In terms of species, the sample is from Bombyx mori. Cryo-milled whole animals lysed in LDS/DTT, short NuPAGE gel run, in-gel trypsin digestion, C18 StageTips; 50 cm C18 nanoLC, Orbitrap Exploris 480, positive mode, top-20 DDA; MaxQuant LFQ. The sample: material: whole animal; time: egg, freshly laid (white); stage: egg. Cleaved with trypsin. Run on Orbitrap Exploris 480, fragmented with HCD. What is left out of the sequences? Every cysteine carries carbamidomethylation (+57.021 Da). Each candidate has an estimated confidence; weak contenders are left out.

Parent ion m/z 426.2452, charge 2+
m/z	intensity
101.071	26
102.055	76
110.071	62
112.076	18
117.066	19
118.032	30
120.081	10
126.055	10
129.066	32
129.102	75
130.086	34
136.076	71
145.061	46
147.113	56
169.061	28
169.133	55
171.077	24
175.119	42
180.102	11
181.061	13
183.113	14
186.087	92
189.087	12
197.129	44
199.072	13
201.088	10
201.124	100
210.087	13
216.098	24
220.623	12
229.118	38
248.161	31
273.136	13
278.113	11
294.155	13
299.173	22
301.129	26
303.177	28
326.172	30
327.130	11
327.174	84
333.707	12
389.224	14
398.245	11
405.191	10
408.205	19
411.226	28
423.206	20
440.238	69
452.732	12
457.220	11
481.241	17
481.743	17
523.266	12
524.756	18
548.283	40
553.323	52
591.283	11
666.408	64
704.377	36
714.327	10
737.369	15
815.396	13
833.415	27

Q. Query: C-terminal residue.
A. Arginine, i.e. R.

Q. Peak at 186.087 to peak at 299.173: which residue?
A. The peaks are 113.086 apart, matching leucine or isoleucine (L/I) with residue mass 113.084.

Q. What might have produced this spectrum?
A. GQLLHQR
Reliability: 99%

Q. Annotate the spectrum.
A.
175.119  y1
303.177  y2
440.238  y3
553.323  y4
666.408  y5
333.707  y5++
186.087  b2
299.173  b3
423.206  y3-NH3
389.224  y6-NH3++
169.061  b2-NH3
101.071  immonium Q
110.071  immonium H

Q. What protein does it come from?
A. Serpin domain-containing protein (693100, A0A8R2QXL9), residues 372 to 378.

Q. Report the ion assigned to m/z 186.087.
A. It is b2 at m/z 186.087: the first 2 residues (GQ), charge 1+.

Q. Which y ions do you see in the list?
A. y1, y2, y3, y4 and y5.

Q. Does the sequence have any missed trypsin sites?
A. No, none.